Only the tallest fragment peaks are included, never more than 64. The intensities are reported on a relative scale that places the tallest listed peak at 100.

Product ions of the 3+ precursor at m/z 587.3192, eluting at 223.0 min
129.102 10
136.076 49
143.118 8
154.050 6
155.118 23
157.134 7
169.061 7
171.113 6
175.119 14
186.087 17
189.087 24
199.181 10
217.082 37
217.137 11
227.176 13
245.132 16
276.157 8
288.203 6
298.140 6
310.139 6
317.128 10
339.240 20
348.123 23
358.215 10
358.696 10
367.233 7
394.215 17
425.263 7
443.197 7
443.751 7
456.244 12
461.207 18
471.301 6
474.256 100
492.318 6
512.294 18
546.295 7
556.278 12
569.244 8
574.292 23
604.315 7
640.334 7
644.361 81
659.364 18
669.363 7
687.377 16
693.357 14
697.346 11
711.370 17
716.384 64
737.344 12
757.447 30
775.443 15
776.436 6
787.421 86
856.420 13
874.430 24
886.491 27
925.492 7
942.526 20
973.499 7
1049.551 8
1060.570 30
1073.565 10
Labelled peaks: 276.157 (y2) | 474.256 (y4) | 644.361 (y6) | 757.447 (y7) | 942.526 (y9) | 1073.565 (y10) | 217.082 (b2) | 348.123 (b3) | 461.207 (b4) | 574.292 (b5) | 687.377 (b6) | 129.102 (y1-H2O) | 456.244 (y4-H2O) | 925.492 (y9-NH3) | 443.197 (b4-H2O) | 556.278 (b5-H2O) | 669.363 (b6-H2O) | 189.087 (a2) | 546.295 (a5) | 317.128 (int MGQ) | 358.215 (int MLL) | 471.301 (int MLLL)
Possible identities:
1. SEMLLLMGQLGIPTEK | 0.99
Chemical formula: C77H134N18O24S2; Bond coverage: 10 of 15; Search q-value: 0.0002; Residues the ladder does not order: S1-E2, G8-Q9, G11-I12, P13-T14, E15-K16

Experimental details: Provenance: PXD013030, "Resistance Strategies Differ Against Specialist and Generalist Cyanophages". Recorded for this sample: organism: Synechococcus; treatment: cyanophage infection. Proteolytic enzyme: trypsin. MS/MS on Q Exactive, fragmentation by HCD.